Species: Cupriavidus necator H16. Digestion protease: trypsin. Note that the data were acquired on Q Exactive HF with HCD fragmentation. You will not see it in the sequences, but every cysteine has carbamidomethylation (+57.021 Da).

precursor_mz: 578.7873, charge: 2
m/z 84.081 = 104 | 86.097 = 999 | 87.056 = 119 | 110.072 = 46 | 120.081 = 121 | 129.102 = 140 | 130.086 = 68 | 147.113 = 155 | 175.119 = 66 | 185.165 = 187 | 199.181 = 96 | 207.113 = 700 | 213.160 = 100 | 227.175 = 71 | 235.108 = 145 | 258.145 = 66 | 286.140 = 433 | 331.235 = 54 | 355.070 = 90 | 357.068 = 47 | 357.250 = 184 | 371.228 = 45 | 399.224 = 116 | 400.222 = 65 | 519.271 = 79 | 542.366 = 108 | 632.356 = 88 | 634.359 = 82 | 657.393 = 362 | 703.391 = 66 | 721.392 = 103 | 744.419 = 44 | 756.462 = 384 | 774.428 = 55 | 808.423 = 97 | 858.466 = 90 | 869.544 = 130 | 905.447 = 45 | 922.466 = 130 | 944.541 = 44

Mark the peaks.
147.11: y1 +K | 331.24: y3 +AI | 634.36: y6 +GM[Oxidation]V | 721.39: y7 +S | 808.42: y8 +S | 922.47: y9 +N | 235.11: b2 +SF | 129.10: y1-H2O | 130.09: y1-NH3 | 657.39: y7-CH4SO | 858.47: y9-CH4SO | 905.45: y9-NH3 | 207.11: a2 | 84.08: immonium K-NH3 | 86.10: immonium L/I | 87.06: immonium N | 120.08: immonium F

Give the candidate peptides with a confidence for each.
SFNSSGM[Oxidation]VAIK, probability 99%